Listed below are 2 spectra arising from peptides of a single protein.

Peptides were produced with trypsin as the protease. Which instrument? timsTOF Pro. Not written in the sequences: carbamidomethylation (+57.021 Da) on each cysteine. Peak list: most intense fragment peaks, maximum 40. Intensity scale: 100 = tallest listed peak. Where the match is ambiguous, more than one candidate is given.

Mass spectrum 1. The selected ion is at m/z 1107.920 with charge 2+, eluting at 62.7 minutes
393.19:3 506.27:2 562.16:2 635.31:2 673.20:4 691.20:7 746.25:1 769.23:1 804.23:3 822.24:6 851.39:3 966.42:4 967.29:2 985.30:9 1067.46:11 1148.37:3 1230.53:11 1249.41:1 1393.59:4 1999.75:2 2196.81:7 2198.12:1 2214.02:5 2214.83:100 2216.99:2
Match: SEDDDEMYYTDSEEIMSR
Estimated confidence: firm, 99%
Ion assignments: 2214.83 is precursor; 1230.53 is y10; 1067.46 is y9; 985.30 is b8; 691.20 is b6; 822.24 is b7; 966.42 is y8; 673.20 is b6-H2O; 1393.59 is y11; 1148.37 is b9; 393.19 is y3; 804.23 is b7-H2O; 851.39 is y7; 635.31 is y5; 967.29 is b8-H2O; 562.16 is b5; 506.27 is y4; 1249.41 is b10

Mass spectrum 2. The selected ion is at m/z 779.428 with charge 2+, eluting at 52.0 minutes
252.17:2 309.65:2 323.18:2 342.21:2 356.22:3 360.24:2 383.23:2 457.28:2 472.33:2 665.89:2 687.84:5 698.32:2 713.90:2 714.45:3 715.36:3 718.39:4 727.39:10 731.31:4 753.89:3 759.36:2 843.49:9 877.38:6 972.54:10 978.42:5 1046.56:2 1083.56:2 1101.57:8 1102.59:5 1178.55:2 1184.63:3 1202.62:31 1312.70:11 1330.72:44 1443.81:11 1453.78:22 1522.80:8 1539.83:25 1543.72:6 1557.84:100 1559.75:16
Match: NLKTEEEELILAR
Estimated confidence: firm, 99%
Ion assignments: 1557.84 is precursor; 1330.72 is y11; 1202.62 is y10; 1312.70 is b11; 1443.81 is y12; 972.54 is y8; 843.49 is y7; 1101.57 is y9; 356.22 is b3; 714.45 is y6; 1184.63 is y10-H2O; 715.36 is b6; 472.33 is y4; 342.21 is y3-NH3; 457.28 is b4; 1083.56 is y9-H2O; 713.90 is y12-NH3^2+

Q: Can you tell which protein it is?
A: Complement C3-like (LOC109052108, A0A9Q9YH83, Cyprinus carpio).